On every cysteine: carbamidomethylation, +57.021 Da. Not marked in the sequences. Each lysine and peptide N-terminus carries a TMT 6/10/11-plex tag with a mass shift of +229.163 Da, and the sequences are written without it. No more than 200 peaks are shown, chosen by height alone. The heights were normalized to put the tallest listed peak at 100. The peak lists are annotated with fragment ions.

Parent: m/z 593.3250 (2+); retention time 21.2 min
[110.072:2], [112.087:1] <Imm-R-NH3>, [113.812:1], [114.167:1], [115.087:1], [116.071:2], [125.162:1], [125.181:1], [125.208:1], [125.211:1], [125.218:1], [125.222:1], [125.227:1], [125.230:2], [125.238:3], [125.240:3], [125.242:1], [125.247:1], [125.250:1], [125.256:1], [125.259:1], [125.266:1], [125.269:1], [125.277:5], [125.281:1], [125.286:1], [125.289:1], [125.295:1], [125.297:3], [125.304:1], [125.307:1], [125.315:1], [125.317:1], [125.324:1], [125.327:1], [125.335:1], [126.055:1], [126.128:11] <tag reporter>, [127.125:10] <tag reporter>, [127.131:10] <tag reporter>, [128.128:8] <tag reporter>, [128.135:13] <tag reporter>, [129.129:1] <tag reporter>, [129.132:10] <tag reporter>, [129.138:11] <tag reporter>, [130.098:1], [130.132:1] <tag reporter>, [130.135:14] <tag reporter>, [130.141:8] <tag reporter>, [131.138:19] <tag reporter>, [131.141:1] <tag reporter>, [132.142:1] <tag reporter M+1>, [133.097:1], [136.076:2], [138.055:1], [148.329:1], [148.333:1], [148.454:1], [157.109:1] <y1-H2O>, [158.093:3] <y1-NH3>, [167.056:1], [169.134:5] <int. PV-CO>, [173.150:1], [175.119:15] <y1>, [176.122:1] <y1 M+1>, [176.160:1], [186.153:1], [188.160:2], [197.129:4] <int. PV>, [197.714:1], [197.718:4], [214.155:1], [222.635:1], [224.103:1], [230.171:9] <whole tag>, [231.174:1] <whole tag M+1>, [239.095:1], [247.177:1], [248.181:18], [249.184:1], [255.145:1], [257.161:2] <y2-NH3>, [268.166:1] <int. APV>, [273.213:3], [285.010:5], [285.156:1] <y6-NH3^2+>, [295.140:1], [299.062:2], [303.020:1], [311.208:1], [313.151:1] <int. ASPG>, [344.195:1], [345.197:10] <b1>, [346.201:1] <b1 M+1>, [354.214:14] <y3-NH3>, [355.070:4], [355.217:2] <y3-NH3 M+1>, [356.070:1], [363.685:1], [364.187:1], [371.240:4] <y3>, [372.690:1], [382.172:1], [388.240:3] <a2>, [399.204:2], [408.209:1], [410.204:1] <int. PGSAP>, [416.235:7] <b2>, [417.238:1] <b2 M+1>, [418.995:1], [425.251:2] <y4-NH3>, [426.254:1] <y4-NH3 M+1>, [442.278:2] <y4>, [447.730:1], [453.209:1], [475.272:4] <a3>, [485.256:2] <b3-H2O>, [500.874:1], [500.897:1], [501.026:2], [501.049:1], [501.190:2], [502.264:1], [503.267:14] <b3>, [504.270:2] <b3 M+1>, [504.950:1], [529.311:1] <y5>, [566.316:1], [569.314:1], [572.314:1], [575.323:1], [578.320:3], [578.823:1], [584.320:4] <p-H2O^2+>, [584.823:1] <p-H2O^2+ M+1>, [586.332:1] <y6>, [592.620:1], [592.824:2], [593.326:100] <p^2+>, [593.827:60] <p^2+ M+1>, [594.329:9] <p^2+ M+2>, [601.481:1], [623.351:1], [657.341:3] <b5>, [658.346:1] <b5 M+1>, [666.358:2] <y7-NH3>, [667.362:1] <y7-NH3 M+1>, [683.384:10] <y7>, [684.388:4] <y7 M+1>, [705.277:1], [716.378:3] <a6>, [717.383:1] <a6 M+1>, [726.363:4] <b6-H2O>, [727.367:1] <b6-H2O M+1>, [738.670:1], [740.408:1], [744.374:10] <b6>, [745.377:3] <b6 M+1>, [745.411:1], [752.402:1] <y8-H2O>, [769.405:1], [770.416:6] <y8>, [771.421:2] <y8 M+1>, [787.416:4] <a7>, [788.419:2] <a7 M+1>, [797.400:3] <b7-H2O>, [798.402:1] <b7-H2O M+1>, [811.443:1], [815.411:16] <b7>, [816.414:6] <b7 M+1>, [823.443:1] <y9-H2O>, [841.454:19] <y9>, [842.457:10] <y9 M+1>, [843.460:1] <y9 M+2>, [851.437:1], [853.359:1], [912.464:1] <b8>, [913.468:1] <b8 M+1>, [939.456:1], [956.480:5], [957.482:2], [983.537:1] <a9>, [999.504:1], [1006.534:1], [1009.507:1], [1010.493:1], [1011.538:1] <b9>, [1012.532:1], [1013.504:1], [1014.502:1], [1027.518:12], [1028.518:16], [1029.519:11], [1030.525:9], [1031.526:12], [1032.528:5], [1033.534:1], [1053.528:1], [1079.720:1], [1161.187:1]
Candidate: DASPGSAPVR, probability 99%
Mods: only the fixed ones
Molecular formula: C47[13C]4H85N14[15N]O17
Calculated mass: 1184.6352 Da
Matched intensity: 71%
Precursor neutral mass: 1184.635 Da

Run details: Sampled organism(s): Gadus morhua. Sample conditions: material: liver. The digest was prepared with trypsin. Acquisition details: instrument Q Exactive, fragmentation HCD.